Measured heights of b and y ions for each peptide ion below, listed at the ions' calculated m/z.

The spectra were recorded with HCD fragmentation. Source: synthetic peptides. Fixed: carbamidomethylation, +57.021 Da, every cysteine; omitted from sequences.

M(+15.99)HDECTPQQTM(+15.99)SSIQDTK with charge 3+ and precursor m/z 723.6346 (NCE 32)
147.113 90 y1
248.160 460 y2
285.102 230 b2
363.187 260 y3
395.628 30 b6++
400.129 110 b3
491.246 260 y4
508.184 30 b8++
513.742 70 y9++
529.171 380 b4
572.213 130 b9++
604.330 170 y5
622.737 90 b10++
689.202 310 b5
690.327 410 y12++
691.362 250 y6
778.394 589 y7
790.249 999 b6
887.302 20 b7
925.430 380 y8
1015.361 250 b8
1026.477 509 y9
1143.419 90 b9
1154.536 220 y10
1282.594 30 y11

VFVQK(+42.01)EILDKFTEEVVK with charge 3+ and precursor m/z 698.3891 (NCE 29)
147.113 100 y1
246.181 110 y2
247.144 659 b2
345.250 50 y3
346.213 60 b3
474.292 40 y4
490.277 40 y8++
547.790 30 y9++
603.335 30 y5
604.332 50 y10++
644.377 20 b5
660.874 80 y11++
704.383 80 y6
725.395 100 y12++
773.419 20 b6
810.448 380 y13++
851.451 130 y7
874.477 450 y14++
886.503 10 b7
924.012 999 y15++
979.546 60 y8
997.546 250 y16++
1094.573 80 y9
1207.657 100 y10
1320.741 40 y11
1449.784 40 y12
1619.868 20 b13

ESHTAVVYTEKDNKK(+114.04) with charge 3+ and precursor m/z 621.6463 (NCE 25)
261.156 295 y1
354.141 393 b3
373.711 197 y5++
455.188 197 b4
488.757 197 y7++
503.294 213 y3
526.226 98 b5
570.288 262 y8++
618.321 360 y4
619.822 328 y9++
625.294 147 b6
669.357 410 y10++
680.823 131 b12++
704.875 639 y11++
724.362 213 b7
746.416 328 y5
755.399 999 y12++
801.892 197 b14++
823.928 229 y13++
875.458 164 y6
976.506 213 y7

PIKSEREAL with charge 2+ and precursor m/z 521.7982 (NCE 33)
132.102 20 y1
211.144 140 b2
339.239 10 b3
416.730 180 y7++
456.251 50 b8++
473.272 80 y8++
488.283 30 y4
617.325 60 y5
704.357 509 y6
832.452 999 y7
911.495 10 b8
945.536 250 y8

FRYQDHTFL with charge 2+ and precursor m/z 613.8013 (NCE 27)
132.102 16 y1
279.170 190 y2
304.177 16 b2
380.218 48 y3
424.196 349 b6++
474.720 999 b7++
517.277 32 y4
548.254 507 b8++
632.304 32 y5
710.326 222 b5
847.385 317 b6
923.426 32 y7
948.432 127 b7

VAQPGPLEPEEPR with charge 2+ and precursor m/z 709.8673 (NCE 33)
171.113 200 b2
175.119 20 y1
272.172 380 y2
299.171 190 b3
401.214 60 y3
453.246 10 b5
483.748 250 y8++
512.259 60 y9++
530.257 10 y4
560.785 759 y10++
624.815 10 y11++
627.310 819 y5
756.352 210 y6
792.425 10 b8
869.436 70 y7
966.489 200 y8
1023.511 210 y9
1120.563 999 y10

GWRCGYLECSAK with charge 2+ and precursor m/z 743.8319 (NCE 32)
147.113 859 y1
218.150 579 y2
244.108 180 b2
305.182 490 y3
400.209 220 b3
447.208 140 b7++
465.213 649 y4
511.729 170 b8++
560.240 60 b4
591.745 70 b9++
594.255 280 y5
617.261 90 b5
622.282 50 y10++
635.261 30 b10++
707.339 210 y6
715.321 50 y11++
780.325 400 b6
870.403 150 y7
893.409 500 b7
927.424 150 y8
1022.451 999 b8
1087.455 190 y9
1182.482 230 b9
1269.514 320 b10
1340.551 360 b11

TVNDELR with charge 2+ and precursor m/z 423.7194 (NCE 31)
175.119 120 y1
201.123 120 b2
288.203 170 y2
417.246 160 y3
532.273 100 y4
646.315 999 y5
745.384 60 y6